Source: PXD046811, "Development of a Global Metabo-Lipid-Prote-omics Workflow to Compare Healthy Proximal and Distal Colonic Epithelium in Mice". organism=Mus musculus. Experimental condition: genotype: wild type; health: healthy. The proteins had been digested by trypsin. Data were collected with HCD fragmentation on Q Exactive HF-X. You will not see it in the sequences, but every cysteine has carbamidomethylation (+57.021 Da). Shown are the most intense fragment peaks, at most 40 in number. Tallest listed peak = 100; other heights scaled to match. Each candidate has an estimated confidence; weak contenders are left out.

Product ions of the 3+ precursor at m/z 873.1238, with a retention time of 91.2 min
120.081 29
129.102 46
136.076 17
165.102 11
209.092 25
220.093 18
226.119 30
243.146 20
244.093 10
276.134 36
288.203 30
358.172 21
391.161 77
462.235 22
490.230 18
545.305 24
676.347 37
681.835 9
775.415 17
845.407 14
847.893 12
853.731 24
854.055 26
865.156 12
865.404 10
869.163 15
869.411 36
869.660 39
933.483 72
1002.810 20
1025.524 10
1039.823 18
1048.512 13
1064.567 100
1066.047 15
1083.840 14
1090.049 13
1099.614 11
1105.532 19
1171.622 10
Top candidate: FQDVPSAGGESVAGGGTVATALDKVVGK (about even)
Neutral mass: 2616.350 Da
Fragment matches:
120.081 29 F immonium
129.102 46 y1-H2O+
136.076 17 n/a
165.102 11 n/a
209.092 25 n/a
220.093 18 n/a
226.119 30 n/a
243.146 20 n/a
244.093 10 GGE internal
276.134 36 b2+
288.203 30 n/a
358.172 21 n/a
391.161 77 b3+
462.235 22 a4+
490.230 18 b4+
545.305 24 n/a
676.347 37 n/a
681.835 9 n/a
775.415 17 n/a
845.407 14 n/a
847.893 12 n/a
853.731 24 n/a
854.055 26 n/a
865.156 12 n/a
865.404 10 n/a
869.163 15 n/a
869.411 36 n/a
869.660 39 n/a
933.483 72 n/a
1002.810 20 n/a
1025.524 10 n/a
1039.823 18 n/a
1048.512 13 n/a
1064.567 100 y24++
1066.047 15 n/a
1083.840 14 n/a
1090.049 13 n/a
1099.614 11 n/a
1105.532 19 n/a
1171.622 10 y26++